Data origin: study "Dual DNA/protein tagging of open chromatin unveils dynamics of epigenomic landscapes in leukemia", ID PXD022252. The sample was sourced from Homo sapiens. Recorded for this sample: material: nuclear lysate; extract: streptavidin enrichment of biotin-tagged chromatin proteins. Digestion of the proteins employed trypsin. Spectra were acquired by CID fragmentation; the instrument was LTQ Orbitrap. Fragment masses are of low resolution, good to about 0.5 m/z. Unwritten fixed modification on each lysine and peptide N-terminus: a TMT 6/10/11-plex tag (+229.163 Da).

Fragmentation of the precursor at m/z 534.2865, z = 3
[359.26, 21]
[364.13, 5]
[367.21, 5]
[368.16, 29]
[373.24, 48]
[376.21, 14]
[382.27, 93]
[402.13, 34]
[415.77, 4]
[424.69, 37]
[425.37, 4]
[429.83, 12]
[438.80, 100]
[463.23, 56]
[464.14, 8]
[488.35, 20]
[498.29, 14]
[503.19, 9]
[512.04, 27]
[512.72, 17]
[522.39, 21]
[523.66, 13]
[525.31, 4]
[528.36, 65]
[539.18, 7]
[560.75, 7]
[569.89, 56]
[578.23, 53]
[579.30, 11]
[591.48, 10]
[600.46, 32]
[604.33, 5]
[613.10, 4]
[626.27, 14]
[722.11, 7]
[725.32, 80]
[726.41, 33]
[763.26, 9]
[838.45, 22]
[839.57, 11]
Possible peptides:
* GDHSHLFDSK: high
Modifications: only the fixed ones | Chemical formula: C65[13C]8H111N17[15N]2O21 | Mass error: -2.1 ppm | Explained intensity: 83% | Cleavages seen: 8 of 9 | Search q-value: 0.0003 | Organism: Homo sapiens | Order not fixed by the main ion series: G1-D2
Annotation:
[359.26, 21] <y1-NH3>
[364.13, 5] <unknown>
[367.21, 5] <unknown>
[368.16, 29] <unknown>
[373.24, 48] <b5-H2O 2+>
[376.21, 14] <y1>
[382.27, 93] <b5 2+>
[402.13, 34] <b2>
[415.77, 4] <unknown>
[424.69, 37] <unknown>
[425.37, 4] <unknown>
[429.83, 12] <b6-H2O 2+>
[438.80, 100] <b6 2+>
[463.23, 56] <y2>
[464.14, 8] <y2 M+1>
[488.35, 20] <y6 2+>
[498.29, 14] <unknown>
[503.19, 9] <b7-H2O 2+>
[512.04, 27] <unknown>
[512.72, 17] <b7 2+>
[522.39, 21] <unknown>
[523.66, 13] <unknown>
[525.31, 4] <unknown>
[528.36, 65] <prec-H2O 3+>
[539.18, 7] <b3>
[560.75, 7] <b8-H2O 2+>
[569.89, 56] <b8 2+>
[578.23, 53] <y3>
[579.30, 11] <y3 M+1>
[591.48, 10] <y8-H2O 2+>
[600.46, 32] <y8 2+>
[604.33, 5] <b9-H2O 2+>
[613.10, 4] <b9 2+>
[626.27, 14] <b4>
[722.11, 7] <unknown>
[725.32, 80] <y4>
[726.41, 33] <y4 M+1>
[763.26, 9] <b5>
[838.45, 22] <y5>
[839.57, 11] <y5 M+1>